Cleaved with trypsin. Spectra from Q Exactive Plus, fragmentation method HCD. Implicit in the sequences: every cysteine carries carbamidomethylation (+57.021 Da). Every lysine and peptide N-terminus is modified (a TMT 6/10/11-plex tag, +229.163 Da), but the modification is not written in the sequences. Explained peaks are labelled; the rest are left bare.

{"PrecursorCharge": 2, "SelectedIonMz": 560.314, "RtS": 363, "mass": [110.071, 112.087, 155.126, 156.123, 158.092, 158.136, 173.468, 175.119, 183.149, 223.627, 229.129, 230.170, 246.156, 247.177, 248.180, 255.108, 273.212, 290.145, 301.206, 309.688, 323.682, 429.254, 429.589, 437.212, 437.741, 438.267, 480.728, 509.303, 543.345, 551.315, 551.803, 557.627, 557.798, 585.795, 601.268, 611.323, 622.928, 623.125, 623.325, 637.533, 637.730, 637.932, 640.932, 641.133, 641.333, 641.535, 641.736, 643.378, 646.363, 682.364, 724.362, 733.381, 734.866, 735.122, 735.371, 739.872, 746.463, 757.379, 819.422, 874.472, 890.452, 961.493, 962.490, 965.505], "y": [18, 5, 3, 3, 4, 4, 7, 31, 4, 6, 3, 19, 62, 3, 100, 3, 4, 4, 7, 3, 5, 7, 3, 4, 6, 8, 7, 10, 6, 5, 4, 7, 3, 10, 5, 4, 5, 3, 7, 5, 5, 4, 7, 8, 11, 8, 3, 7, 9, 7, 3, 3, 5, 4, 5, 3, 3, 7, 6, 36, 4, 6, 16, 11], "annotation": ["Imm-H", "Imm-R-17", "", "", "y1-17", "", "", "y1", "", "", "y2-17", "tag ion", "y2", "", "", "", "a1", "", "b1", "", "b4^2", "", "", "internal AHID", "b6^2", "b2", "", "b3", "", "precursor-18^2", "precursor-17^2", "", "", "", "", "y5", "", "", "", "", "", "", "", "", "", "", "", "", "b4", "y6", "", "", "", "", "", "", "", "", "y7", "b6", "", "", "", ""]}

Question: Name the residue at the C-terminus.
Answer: Arginine, symbol R.

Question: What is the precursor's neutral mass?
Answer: Neutral mass = 2 × (m/z − 1.00728) = 1118.613 Da.

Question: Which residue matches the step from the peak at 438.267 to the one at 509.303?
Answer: Gap 71.036: alanine (A), residue mass 71.037.

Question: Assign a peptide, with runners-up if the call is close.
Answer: AHAHIDAR [secure]

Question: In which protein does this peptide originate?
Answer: alpha-glucosidase (CTHT_0064960, G0SG42, Chaetomium thermophilum), residues 690 to 697.

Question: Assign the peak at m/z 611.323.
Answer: Ion y5 is the peak at m/z 611.323: the last 5 residues (HIDAR), charge 1+.

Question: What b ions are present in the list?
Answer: b1, b2, b3, b4 and b6.

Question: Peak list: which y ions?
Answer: y1, y2, y5, y6 and y7.